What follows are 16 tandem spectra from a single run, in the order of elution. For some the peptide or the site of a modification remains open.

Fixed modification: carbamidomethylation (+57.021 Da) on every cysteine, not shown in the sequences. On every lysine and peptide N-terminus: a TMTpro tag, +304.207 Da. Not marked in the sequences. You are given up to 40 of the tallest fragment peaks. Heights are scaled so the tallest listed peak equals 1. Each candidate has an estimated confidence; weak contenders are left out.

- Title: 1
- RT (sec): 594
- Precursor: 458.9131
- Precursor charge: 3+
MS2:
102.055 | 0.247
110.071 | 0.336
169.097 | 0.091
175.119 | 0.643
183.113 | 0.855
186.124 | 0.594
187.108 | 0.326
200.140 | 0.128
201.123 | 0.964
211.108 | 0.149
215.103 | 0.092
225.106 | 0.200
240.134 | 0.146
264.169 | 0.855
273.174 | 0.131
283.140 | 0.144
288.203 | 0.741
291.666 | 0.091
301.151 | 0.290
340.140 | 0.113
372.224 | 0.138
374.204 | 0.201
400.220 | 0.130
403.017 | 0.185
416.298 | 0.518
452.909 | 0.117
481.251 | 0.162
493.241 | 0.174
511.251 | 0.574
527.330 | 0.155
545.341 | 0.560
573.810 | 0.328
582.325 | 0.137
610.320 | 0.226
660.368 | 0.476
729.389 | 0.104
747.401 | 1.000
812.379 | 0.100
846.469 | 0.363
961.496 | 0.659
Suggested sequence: unassigned
Measured neutral mass: 1373.717 Da

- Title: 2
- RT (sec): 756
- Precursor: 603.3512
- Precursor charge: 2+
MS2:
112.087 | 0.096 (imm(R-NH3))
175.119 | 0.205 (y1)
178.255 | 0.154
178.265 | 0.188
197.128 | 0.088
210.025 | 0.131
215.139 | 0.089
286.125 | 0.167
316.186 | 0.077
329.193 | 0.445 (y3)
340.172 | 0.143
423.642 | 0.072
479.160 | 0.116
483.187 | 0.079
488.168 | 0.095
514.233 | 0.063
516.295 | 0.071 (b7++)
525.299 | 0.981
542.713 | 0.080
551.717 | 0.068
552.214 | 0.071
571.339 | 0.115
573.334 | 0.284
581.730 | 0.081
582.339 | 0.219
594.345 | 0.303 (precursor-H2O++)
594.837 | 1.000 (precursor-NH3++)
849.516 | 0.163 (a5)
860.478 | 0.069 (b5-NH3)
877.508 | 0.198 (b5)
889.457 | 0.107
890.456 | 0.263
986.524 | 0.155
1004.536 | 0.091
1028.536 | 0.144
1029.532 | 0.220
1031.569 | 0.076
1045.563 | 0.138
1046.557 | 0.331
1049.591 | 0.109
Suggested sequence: SSLREPGR
Confidence: favoured
Measured neutral mass: 1204.688 Da

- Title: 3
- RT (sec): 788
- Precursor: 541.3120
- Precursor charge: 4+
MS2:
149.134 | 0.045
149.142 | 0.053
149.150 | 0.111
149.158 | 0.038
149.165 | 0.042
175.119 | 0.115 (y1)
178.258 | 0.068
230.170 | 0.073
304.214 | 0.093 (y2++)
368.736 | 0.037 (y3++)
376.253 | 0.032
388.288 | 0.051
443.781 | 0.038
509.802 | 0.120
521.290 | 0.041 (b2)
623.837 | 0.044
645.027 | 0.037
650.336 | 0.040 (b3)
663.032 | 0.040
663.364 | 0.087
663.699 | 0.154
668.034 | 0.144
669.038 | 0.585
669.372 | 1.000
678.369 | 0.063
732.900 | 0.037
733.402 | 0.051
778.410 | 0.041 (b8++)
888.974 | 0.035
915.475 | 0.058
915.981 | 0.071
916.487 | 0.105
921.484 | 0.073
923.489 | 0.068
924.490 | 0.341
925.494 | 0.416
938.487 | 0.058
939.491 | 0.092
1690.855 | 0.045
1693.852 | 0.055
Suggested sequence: SEENTKEEKR
Confidence: probable
Chemical formula: C73[13C]21H159N19[15N]6O31
Precursor error: +1.3 ppm
Explained intensity: 8%
Measured neutral mass: 2161.219 Da

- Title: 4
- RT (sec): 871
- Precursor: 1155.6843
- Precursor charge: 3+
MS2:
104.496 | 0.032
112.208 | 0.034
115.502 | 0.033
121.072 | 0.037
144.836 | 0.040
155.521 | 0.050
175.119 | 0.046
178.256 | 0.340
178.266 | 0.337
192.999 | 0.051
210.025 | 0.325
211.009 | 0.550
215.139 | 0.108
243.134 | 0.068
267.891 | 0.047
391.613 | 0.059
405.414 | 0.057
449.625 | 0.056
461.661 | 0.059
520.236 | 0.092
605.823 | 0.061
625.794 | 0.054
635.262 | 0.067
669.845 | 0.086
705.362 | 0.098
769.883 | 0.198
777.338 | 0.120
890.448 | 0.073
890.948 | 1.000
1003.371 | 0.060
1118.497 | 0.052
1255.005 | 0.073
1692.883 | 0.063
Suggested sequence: no peptide assigned
Measured neutral mass: 3464.031 Da

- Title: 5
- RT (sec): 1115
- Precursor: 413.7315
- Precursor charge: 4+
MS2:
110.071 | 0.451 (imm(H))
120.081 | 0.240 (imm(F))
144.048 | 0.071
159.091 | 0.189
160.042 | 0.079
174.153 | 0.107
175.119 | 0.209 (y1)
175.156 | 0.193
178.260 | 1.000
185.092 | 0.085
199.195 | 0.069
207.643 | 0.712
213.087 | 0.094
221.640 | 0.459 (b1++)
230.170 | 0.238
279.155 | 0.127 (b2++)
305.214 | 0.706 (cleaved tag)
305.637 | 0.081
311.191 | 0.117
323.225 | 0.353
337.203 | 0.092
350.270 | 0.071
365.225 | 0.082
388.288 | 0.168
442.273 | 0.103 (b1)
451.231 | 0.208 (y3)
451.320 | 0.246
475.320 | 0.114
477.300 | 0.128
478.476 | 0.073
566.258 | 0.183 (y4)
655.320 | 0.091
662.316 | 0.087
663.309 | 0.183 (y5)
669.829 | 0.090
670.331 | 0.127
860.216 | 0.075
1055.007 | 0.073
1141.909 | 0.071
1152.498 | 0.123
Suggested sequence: HDKPDFER
Confidence: probable
Chemical formula: C61[13C]14H116N16[15N]4O21
Precursor error: -0.4 ppm
Explained intensity: 36%
Measured neutral mass: 1650.897 Da

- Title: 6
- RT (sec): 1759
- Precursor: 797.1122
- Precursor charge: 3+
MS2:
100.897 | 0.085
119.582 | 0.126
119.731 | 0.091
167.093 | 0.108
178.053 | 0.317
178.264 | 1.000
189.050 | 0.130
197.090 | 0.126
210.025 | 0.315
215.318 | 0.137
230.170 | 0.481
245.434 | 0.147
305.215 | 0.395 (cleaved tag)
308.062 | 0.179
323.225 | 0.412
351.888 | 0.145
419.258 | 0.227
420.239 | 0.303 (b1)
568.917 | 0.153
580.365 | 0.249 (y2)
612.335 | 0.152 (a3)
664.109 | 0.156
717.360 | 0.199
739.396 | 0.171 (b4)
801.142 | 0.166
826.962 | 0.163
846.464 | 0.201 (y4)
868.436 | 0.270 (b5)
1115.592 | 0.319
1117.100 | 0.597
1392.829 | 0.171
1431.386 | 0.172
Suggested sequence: DGYVEVSGKHEEK
Confidence: probable
Chemical formula: C87[13C]21H172N20[15N]6O33
Precursor error: +1.7 ppm
Explained intensity: 22%
Measured neutral mass: 2388.315 Da

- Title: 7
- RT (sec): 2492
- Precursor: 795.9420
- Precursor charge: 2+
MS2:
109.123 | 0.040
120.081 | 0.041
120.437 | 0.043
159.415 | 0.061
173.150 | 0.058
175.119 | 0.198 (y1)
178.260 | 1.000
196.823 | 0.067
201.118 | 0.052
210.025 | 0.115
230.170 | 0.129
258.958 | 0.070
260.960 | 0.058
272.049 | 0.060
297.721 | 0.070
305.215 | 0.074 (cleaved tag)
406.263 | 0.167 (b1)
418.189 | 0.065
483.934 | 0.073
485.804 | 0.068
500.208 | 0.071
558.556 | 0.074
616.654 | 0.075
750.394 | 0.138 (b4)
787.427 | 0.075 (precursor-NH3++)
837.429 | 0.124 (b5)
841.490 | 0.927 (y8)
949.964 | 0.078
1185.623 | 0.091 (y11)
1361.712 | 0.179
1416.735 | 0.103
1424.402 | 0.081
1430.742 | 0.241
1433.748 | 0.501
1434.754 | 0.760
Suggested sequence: TQTDSPLNGVVR
Confidence: favoured
Measured neutral mass: 1589.869 Da

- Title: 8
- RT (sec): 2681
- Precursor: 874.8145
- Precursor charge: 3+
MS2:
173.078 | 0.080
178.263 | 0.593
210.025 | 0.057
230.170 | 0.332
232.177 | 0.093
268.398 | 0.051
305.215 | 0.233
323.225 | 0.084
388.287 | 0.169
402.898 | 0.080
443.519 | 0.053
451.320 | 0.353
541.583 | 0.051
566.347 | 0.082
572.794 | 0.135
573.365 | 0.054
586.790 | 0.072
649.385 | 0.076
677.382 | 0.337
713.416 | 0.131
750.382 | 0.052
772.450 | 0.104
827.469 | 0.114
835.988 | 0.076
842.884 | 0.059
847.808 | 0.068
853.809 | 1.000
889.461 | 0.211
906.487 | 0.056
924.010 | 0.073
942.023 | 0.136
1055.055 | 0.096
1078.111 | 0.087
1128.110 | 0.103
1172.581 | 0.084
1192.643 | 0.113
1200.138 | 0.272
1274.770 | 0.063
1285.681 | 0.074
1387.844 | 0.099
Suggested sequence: not identified
Measured neutral mass: 2621.422 Da

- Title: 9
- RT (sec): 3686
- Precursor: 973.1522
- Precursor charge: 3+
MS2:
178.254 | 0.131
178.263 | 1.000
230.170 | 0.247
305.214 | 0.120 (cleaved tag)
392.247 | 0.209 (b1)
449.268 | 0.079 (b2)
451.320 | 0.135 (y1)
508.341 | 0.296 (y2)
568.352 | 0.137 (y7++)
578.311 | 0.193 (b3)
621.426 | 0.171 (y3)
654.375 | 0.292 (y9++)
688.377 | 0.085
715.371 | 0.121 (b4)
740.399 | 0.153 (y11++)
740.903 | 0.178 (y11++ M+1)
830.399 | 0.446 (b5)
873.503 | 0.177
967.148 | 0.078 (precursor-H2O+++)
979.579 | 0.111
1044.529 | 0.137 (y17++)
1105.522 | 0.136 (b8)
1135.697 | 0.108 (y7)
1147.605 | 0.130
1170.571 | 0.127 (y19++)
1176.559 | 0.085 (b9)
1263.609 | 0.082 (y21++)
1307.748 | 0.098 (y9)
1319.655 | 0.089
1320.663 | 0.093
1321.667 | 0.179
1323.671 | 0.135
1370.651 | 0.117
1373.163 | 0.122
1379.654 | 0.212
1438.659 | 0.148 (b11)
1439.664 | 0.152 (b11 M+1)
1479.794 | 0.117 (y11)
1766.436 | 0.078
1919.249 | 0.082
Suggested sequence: SGEHDFGAAFDGDGDRNMILGK
Confidence: secure
Chemical formula: C113[13C]14H195N31[15N]4O41S
Precursor error: +0.9 ppm
Explained intensity: 56%
Measured neutral mass: 2916.435 Da

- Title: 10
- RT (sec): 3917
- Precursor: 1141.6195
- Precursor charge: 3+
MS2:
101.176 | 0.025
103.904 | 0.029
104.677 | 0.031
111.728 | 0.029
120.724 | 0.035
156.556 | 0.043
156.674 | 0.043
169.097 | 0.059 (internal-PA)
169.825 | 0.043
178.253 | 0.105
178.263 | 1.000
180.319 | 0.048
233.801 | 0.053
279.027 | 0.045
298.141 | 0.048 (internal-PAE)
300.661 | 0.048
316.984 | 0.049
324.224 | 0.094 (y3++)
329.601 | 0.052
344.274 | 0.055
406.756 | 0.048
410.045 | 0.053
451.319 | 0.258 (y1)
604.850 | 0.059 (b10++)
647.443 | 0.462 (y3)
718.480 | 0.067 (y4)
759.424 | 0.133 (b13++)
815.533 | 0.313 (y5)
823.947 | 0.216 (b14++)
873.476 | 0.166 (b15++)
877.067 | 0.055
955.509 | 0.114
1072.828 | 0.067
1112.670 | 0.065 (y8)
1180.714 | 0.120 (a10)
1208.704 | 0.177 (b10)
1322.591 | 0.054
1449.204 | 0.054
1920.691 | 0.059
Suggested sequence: GPARPSLPGAPPDEVYLSDSPAEPAPVK
Confidence: probable
Chemical formula: C142[13C]14H246N34[15N]4O47
Precursor error: -0.3 ppm
Explained intensity: 50%
Measured neutral mass: 3421.837 Da

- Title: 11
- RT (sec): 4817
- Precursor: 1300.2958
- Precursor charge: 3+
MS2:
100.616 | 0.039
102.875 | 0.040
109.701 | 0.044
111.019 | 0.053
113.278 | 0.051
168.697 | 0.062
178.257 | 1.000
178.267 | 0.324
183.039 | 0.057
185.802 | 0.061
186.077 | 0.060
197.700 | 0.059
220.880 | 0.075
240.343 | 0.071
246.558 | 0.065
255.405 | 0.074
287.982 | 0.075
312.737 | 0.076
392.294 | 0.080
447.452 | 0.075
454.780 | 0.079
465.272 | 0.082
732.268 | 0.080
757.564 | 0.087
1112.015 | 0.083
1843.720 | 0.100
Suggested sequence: not identified
Measured neutral mass: 3897.866 Da

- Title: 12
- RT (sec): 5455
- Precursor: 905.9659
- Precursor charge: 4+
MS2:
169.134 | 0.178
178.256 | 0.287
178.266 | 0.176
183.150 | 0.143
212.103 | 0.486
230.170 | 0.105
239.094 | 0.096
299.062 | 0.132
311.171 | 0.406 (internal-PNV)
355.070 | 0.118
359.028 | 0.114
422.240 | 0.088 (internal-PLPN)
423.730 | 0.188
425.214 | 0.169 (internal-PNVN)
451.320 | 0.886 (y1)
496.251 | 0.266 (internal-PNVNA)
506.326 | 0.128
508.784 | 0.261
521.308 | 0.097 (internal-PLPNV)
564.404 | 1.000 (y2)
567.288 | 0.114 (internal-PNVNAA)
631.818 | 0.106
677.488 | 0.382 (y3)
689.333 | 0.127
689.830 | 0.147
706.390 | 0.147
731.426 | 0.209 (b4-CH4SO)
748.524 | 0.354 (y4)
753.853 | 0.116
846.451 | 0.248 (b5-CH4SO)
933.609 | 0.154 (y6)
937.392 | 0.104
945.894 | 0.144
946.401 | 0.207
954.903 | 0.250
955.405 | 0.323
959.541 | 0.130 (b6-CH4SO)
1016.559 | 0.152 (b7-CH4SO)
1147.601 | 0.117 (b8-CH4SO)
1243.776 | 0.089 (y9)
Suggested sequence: TM[Oxidation]LEDLGMDNEGDDDPVPLPNVNAAILK
Confidence: outside chance
Other contenders: TMLEDLGM[Oxidation]DNEGDDDPVPLPNVNAAILK [outside chance]
The doubt is over which residue is modified.
Measured neutral mass: 3619.834 Da

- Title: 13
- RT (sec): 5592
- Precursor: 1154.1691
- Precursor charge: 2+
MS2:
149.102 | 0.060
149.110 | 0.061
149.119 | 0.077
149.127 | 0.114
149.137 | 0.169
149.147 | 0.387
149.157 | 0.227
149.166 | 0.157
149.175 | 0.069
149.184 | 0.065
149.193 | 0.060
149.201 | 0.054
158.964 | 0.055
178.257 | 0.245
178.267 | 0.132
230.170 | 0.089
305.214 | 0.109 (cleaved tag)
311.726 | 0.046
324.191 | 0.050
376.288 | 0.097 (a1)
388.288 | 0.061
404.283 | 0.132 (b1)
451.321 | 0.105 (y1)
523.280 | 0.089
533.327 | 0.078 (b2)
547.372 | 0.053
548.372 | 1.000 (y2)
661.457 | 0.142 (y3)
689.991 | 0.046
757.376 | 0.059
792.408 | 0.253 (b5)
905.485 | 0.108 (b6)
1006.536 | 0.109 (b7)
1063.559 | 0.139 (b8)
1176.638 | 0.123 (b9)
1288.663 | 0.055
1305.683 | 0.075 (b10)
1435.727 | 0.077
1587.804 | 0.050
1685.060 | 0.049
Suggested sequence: VEGSDITGIEEIVIPK
Confidence: secure
Chemical formula: C91[13C]14H177N19[15N]4O33
Precursor error: +0.3 ppm
Explained intensity: 48%
Measured neutral mass: 2306.324 Da

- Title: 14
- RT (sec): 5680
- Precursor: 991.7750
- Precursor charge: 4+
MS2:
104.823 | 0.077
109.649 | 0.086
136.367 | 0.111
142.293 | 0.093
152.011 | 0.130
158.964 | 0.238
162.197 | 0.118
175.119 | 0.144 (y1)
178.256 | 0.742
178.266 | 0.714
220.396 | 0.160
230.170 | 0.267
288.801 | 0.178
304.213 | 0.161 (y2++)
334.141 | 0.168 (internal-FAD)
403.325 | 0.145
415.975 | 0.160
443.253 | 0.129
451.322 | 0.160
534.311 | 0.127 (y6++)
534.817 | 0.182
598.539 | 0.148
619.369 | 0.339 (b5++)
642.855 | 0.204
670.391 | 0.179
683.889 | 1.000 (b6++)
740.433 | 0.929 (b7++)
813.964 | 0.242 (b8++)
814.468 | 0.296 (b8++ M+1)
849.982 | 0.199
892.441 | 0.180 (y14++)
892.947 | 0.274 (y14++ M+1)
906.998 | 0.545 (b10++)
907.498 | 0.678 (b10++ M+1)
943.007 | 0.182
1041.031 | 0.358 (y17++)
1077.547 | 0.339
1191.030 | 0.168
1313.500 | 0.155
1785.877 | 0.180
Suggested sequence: KEELEELFADAPSLGAEAGDTDMSIEKR
Confidence: probable
Chemical formula: C153[13C]21H282N36[15N]6O59S
Precursor error: +2.6 ppm
Explained intensity: 50%
Measured neutral mass: 3963.071 Da

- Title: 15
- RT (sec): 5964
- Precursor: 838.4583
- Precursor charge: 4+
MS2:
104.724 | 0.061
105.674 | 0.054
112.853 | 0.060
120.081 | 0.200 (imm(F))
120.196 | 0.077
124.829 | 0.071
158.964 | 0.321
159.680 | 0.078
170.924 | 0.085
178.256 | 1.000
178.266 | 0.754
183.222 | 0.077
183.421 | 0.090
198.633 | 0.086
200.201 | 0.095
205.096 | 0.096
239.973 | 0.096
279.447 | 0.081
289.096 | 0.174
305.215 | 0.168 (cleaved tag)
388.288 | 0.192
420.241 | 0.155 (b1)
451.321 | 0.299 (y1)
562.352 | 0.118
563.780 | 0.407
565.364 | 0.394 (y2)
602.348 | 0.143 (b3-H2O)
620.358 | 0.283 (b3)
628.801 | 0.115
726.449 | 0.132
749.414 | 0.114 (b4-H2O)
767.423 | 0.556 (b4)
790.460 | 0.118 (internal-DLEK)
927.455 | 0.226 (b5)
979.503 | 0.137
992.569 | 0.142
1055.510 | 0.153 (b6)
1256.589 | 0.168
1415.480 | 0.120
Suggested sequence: DLSFCQAELEADLEKVETVNK
Confidence: probable
Chemical formula: C128[13C]21H243N29[15N]6O48S
Precursor error: +4.3 ppm
Explained intensity: 36%
Measured neutral mass: 3349.804 Da

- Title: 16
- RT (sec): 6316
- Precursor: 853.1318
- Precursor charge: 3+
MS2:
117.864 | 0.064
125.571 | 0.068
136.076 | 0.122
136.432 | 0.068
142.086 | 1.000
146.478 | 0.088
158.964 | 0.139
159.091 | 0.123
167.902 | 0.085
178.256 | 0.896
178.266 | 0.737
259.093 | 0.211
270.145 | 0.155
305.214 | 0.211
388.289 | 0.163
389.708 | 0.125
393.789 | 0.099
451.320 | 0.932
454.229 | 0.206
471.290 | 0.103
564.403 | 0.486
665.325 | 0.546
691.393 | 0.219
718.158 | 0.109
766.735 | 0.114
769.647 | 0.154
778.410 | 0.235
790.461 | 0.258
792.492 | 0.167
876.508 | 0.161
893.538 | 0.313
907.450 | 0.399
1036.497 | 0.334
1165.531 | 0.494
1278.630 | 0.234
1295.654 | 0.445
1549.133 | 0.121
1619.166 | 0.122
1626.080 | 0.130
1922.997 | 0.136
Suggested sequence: no confident match
Measured neutral mass: 2556.374 Da

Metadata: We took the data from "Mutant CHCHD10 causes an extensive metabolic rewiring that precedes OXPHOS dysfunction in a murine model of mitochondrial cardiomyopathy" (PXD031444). organism=Mus musculus. Conditions of this sample: material: heart. Peptides were produced with trypsin as the protease. How were the spectra acquired? On Orbitrap Fusion Lumos, using HCD.